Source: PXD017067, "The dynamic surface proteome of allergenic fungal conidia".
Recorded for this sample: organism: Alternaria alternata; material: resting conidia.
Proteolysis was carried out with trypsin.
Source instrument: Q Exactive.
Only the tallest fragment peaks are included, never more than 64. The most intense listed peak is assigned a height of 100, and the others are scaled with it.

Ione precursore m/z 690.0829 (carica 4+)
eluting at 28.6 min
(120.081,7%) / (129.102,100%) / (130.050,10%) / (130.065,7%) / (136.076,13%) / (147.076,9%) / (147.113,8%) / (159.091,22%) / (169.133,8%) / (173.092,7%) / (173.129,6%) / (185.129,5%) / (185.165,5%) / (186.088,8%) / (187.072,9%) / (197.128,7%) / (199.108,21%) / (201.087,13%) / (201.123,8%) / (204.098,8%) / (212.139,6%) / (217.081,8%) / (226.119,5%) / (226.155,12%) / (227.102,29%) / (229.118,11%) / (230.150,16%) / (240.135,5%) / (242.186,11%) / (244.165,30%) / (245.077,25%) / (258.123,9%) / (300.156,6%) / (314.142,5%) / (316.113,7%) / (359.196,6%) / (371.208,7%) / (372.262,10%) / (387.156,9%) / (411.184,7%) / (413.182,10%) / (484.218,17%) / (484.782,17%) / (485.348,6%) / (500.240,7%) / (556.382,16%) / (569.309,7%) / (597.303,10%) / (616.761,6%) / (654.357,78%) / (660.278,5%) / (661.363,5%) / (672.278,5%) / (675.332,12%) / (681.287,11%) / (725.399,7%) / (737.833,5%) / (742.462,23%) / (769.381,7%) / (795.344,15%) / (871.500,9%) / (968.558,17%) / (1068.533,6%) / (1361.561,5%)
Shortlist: {"TKEEGDKAEEDEIDEAPEWALKPK": "very high"}
Elemental formula: C119H185N29O46
Calculated mass: 2756.3028 Da
Share of listed intensity explained: 50%
Cleavages seen: 15 of 23
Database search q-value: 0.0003
Observed mass: 2756.302 Da
Order not shown by the fragments: T1-K2, E4-D6, K7-D11, E15-A16
Ion assignments:
(120.081,7%) "n/a" / (129.102,100%) "y1-H2O+" / (130.050,10%) "n/a" / (130.065,7%) "n/a" / (136.076,13%) "n/a" / (147.076,9%) "n/a" / (147.113,8%) "y1+" / (159.091,22%) "Imm-W" / (169.133,8%) "n/a" / (173.092,7%) "n/a" / (173.129,6%) "n/a" / (185.129,5%) "n/a" / (185.165,5%) "n/a" / (186.088,8%) "n/a" / (187.072,9%) "n/a" / (197.128,7%) "n/a" / (199.108,21%) "n/a" / (201.087,13%) "n/a" / (201.123,8%) "n/a" / (204.098,8%) "n/a" / (212.139,6%) "b2-H2O+" / (217.081,8%) "n/a" / (226.119,5%) "n/a" / (226.155,12%) "y2-H2O+" / (227.102,29%) "n/a" / (229.118,11%) "n/a" / (230.150,16%) "b2+" / (240.135,5%) "n/a" / (242.186,11%) "n/a" / (244.165,30%) "y2+" / (245.077,25%) "n/a" / (258.123,9%) "n/a" / (300.156,6%) "n/a" / (314.142,5%) "n/a" / (316.113,7%) "int EEG" / (359.196,6%) "b3+" / (371.208,7%) "int WAL" / (372.262,10%) "y3+" / (387.156,9%) "n/a" / (411.184,7%) "n/a" / (413.182,10%) "int PEW" / (484.218,17%) "int APEW" / (484.782,17%) "y8++" / (485.348,6%) "y4+" / (500.240,7%) "n/a" / (556.382,16%) "y5+" / (569.309,7%) "n/a" / (597.303,10%) "int PEWAL" / (616.761,6%) "b11++" / (654.357,78%) "n/a" / (660.278,5%) "b6+" / (661.363,5%) "n/a" / (672.278,5%) "b12-H2O++" / (675.332,12%) "n/a" / (681.287,11%) "b12++" / (725.399,7%) "int PEWALK" / (737.833,5%) "b13++" / (742.462,23%) "y6+" / (769.381,7%) "n/a" / (795.344,15%) "b14++" / (871.500,9%) "y7+" / (968.558,17%) "y8+" / (1068.533,6%) "n/a" / (1361.561,5%) "b12+"